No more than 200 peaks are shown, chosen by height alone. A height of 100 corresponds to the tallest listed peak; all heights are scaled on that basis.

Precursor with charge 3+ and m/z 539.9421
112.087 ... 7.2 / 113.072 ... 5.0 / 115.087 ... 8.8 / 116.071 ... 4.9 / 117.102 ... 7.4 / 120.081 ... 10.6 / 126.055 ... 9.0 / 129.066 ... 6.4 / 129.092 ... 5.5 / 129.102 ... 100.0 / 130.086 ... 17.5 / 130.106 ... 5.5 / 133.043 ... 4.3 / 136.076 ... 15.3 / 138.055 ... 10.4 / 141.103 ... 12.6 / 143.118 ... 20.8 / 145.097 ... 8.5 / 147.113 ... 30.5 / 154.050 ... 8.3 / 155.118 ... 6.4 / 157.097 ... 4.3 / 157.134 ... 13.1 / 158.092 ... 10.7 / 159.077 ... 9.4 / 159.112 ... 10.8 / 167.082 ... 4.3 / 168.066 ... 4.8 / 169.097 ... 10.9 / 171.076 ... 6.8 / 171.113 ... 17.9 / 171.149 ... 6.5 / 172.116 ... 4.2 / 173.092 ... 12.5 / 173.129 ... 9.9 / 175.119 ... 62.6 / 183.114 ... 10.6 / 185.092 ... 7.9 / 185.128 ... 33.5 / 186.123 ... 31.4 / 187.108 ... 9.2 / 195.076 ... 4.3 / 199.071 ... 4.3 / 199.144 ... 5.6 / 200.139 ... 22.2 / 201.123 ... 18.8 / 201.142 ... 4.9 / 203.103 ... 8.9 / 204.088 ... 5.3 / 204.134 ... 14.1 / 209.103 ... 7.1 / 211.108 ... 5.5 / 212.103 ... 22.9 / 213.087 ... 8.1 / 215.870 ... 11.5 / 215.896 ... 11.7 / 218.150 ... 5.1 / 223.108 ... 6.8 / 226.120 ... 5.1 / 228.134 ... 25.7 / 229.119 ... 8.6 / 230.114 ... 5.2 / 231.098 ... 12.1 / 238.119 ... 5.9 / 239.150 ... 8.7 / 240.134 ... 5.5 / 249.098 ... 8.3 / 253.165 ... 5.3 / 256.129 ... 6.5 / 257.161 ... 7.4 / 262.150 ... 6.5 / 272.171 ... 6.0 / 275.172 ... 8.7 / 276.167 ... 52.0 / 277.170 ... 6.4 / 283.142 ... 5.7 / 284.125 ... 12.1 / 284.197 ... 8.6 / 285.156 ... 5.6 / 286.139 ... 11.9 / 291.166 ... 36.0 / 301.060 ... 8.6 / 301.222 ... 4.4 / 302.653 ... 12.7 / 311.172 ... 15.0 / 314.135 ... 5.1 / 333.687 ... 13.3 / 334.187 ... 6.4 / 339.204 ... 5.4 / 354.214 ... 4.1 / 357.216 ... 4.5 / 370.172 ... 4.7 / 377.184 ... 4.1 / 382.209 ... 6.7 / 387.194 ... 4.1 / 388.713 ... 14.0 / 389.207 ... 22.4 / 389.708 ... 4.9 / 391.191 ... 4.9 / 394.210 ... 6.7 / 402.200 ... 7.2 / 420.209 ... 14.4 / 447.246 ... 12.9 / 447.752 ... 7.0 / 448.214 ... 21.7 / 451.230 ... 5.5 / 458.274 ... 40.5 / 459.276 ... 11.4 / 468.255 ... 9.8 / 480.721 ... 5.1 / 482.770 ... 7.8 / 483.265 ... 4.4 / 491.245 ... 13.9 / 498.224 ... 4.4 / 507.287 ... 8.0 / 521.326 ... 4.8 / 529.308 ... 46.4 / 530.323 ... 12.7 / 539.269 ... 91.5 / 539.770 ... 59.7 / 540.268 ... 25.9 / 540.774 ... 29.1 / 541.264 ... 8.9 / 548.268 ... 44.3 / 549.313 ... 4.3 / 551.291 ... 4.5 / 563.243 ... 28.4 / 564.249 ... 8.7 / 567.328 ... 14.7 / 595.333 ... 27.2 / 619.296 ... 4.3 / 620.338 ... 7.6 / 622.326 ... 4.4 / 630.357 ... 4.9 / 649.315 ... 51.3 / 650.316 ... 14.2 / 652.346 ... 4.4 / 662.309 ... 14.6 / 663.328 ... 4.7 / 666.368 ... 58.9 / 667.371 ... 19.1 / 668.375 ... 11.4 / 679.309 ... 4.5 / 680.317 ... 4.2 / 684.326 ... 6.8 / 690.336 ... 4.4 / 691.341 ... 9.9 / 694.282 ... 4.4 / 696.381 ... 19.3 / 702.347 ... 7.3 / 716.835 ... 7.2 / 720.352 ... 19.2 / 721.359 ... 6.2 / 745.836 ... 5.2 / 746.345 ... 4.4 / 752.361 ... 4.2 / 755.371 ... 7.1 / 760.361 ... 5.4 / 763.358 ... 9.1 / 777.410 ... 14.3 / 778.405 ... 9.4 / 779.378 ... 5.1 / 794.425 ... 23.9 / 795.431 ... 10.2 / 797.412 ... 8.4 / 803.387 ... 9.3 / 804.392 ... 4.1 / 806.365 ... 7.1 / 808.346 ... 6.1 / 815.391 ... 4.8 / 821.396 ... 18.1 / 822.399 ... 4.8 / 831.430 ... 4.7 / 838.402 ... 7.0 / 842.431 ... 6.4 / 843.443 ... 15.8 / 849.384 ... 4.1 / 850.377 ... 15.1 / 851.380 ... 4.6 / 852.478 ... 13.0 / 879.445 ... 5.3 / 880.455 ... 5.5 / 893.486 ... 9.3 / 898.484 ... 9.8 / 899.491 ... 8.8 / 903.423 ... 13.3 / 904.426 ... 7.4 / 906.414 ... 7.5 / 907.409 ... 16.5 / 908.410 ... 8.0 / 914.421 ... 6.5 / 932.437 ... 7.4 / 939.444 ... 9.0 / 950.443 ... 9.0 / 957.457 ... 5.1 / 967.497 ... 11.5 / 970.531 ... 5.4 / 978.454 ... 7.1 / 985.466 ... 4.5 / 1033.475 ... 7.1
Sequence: GKAPNVTETATGAESGK [very high]
PTMs: none; Theoretical neutral mass: 1616.8006 Da; Bond coverage: 15 of 16; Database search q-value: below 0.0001; Measured neutral mass: 1616.804 Da
Fragment matches:
m/z 147.113: y1
m/z 204.134: y2
m/z 291.166: y3
m/z 420.209: y4
m/z 491.245: y5
m/z 548.268: y6
m/z 649.315: y7
m/z 720.352: y8
m/z 821.396: y9
m/z 950.443: y10
m/z 186.123: b2
m/z 257.161: b3
m/z 354.214: b4
m/z 468.255: b5
m/z 567.328: b6
m/z 797.412: b8
m/z 129.102: y1-H2O
m/z 130.086: y1-NH3
m/z 187.108: y2-NH3
m/z 402.200: y4-H2O
m/z 702.347: y8-H2O
m/z 803.387: y9-H2O
m/z 932.437: y10-H2O
m/z 1033.475: y11-H2O
m/z 169.097: b2-NH3
m/z 239.150: b3-H2O
m/z 240.134: b3-NH3
m/z 120.081: b3-H2O²⁺
m/z 451.230: b5-NH3
m/z 226.120: b5-NH3²⁺
m/z 549.313: b6-H2O
m/z 880.455: b9-H2O
m/z 212.103: internal-ATG-H2O
m/z 230.114: internal-ATG
m/z 283.142: internal-APN
m/z 311.172: internal-PNV
m/z 382.209: internal-APNV
m/z 541.264: internal-PNVTE
m/z 130.106: y1-H2O M+1
m/z 650.316: y7 M+1
m/z 721.359: y8 M+1
m/z 804.392: y9-H2O M+1
m/z 822.399: y9 M+1
Likely also present: LAVQHAPVSR (2+, m/z 539.31): y1 175.119, b2 185.128, y2 262.150, b3 284.197, y4 458.274, y5 529.308, y6 666.368, y7 794.425

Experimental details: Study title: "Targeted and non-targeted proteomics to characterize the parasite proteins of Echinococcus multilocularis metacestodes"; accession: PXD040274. Sample source (organism): Echinococcus multilocularis. Experimental condition: material: metacestode vesicle tissue; method: nanoLC C18, Q Exactive, data-dependent label-free. Enzyme used for proteolysis: trypsin. MS2 fragmentation method: HCD.